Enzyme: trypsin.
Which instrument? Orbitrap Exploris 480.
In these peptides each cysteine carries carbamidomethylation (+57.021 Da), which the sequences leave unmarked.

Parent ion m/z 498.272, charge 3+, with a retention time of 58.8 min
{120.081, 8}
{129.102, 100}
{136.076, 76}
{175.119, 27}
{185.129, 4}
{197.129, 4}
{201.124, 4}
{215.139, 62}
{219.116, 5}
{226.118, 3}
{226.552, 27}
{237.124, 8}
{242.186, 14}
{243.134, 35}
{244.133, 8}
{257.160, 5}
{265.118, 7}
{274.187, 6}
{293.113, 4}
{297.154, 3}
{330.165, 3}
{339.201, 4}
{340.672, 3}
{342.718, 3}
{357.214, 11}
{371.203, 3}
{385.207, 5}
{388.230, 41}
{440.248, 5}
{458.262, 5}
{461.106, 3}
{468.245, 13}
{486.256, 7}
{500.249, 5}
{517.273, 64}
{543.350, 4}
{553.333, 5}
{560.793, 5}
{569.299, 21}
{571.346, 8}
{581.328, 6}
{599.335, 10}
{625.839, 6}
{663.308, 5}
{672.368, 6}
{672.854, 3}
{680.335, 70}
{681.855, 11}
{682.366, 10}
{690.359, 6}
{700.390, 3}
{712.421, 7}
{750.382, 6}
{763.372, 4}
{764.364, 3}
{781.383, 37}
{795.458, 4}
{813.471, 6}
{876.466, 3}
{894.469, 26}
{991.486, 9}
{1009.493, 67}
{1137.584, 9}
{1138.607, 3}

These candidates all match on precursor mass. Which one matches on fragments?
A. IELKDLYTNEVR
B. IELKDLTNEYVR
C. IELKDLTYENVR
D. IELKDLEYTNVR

C, namely IELKDLTYENVR. Matches among the b and y ions: 13 for A, 15 for B, 17 for C and 13 for D.

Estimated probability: 99%
Fragment matches: 136.076 -> imm. Y; 175.119 -> y1; 215.139 -> a2; 237.124 -> internal-TY-CO; 242.186 -> internal-LK; 243.134 -> b2; 257.160 -> y2-NH3; 265.118 -> internal-TY; 274.187 -> y2; 293.113 -> internal-YE; 330.165 -> internal-DLT; 340.672 -> y5^2; 357.214 -> internal-LKD; 371.203 -> y3-NH3; 388.230 -> y3; 458.262 -> internal-KDLT; 486.256 -> internal-ELKD; 500.249 -> y4-NH3; 517.273 -> y4; 569.299 -> y9^2; 571.346 -> a5; 581.328 -> b5-H2O; 599.335 -> b5; 625.839 -> y10^2; 663.308 -> y5-NH3; 680.335 -> y5; 681.855 -> y11-NH3^2; 690.359 -> y11^2; 712.421 -> b6; 763.372 -> y6-H2O; 764.364 -> y6-NH3; 781.383 -> y6; 795.458 -> b7-H2O; 813.471 -> b7; 894.469 -> y7; 991.486 -> y8-H2O; 1009.493 -> y8; 1137.584 -> y9